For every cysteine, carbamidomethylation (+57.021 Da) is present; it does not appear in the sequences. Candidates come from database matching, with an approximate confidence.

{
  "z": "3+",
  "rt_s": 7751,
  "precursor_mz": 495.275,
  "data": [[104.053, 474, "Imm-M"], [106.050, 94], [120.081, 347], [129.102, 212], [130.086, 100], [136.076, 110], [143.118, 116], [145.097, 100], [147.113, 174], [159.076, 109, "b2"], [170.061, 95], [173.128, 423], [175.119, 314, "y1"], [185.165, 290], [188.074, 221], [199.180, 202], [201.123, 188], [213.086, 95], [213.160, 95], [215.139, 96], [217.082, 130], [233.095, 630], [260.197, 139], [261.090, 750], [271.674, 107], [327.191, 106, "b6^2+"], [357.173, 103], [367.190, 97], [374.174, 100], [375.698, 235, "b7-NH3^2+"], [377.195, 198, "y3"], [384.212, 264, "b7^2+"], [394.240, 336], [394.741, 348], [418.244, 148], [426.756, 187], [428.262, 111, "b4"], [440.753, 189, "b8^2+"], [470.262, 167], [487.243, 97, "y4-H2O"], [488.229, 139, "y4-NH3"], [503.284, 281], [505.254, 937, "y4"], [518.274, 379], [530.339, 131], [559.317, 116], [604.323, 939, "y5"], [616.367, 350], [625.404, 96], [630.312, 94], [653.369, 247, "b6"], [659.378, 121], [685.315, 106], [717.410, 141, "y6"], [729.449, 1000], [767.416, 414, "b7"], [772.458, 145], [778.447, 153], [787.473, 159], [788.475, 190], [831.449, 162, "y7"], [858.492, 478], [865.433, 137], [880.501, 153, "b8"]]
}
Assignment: TGRLPQNLVQAMR (confidence 0.99)
Mods: none; Cleavages seen: 8 of 12; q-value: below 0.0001; Order not fixed by the main ion series: T1-G2, R3-L4, P5-Q6, A11-M12
Probable co-eluting peptide: MELINEIK (2+), giving y1 147.113, y2 260.197, b2 261.090, b3 374.174, y4 503.284, y5 616.367, y6 729.449, y7 858.492

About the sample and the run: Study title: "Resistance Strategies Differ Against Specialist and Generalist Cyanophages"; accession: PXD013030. Experimental condition: organism: Synechococcus; treatment: uninfected. For digestion, trypsin was used. The instrument in this experiment was Q Exactive; ions were fragmented by HCD.